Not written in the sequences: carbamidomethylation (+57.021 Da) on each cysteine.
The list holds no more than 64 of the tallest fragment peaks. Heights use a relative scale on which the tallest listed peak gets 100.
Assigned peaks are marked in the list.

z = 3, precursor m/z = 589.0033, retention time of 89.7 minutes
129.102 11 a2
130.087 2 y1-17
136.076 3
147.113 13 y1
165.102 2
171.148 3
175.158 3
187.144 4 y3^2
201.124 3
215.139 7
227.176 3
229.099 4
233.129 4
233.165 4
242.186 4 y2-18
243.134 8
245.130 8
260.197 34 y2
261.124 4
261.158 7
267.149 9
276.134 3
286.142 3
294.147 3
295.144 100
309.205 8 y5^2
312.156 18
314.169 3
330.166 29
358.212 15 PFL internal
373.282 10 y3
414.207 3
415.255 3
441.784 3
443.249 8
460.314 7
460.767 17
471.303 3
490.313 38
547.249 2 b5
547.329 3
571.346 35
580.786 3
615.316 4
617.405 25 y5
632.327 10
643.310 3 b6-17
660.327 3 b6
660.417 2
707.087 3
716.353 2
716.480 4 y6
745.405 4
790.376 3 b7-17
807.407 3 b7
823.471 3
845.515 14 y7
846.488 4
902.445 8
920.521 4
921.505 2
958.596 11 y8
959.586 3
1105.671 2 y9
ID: VGFENLFIEVPFLIK
Match confidence: very high, 99%
Mods: none
Chemical formula: C88H133N17O21
Intensity explained: 30%
Cleavages seen: 9 of 14
Species: Psylliodes chrysocephalus
Order not fixed by the main ion series: V1-N5, P11-F12

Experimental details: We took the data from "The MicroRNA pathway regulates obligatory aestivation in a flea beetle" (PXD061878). Sample origin: Psylliodes chrysocephalus. Conditions of this sample: material: whole body, adult females (pool of 4). Protease for the digest: trypsin. MS2 spectra: HCD, acquired on Q Exactive.